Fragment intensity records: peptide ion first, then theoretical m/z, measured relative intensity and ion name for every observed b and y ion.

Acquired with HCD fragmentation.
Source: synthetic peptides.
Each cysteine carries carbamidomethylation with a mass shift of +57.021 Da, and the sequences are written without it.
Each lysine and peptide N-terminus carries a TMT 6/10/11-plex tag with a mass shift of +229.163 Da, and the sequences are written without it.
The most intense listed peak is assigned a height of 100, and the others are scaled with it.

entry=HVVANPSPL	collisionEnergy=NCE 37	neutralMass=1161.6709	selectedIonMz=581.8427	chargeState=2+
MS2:
[934.53, 10] (b7)
[847.50, 3] (b6)
[750.45, 60] (b5)
[636.40, 25] (b4)
[565.37, 27] (b3)
[466.30, 34] (b2)
[424.25, 5] (b6++)
[413.24, 2] (y4)
[375.73, 24] (b5++)
[367.23, 24] (b1)
[318.71, 11] (b4++)
[316.19, 2] (y3)
[229.15, 100] (y2)
END

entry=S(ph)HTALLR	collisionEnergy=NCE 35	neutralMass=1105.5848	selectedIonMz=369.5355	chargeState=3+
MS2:
[573.37, 34] (y5)
[534.23, 1] (b2)
[472.32, 100] (y4)
[401.29, 94] (y3)
[397.17, 8] (b1)
[353.66, 2] (b4++)
[318.14, 7] (b3++)
[288.20, 46] (y2)
[267.62, 25] (b2++)
[201.15, 1] (y3++)
[175.12, 82] (y1)
END

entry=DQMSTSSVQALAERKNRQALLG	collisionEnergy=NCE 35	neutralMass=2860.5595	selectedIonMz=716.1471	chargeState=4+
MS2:
[1195.16, 6] (y20++)
[1129.64, 14] (y19++)
[1086.13, 10] (y18++)
[1065.51, 5] (b8)
[1035.60, 22] (y17++)
[992.09, 22] (y16++)
[966.44, 23] (b7)
[948.57, 13] (y15++)
[899.04, 59] (y14++)
[879.41, 13] (b6)
[835.01, 34] (y13++)
[799.49, 15] (y12++)
[792.38, 16] (b5)
[771.45, 4] (y7)
[753.43, 6] (y19+++)
[742.95, 12] (y11++)
[724.42, 6] (y18+++)
[707.43, 15] (y10++)
[690.74, 8] (y17+++)
[661.73, 10] (y16+++)
[642.91, 8] (y9++)
[632.72, 9] (y15+++)
[604.30, 58] (b3)
[599.69, 11] (y14+++)
[557.01, 5] (y13+++)
[533.33, 2] (y12+++)
[473.26, 100] (b2)
[428.94, 12] (y9+++)
[345.20, 64] (b1)
[189.12, 8] (y2)
END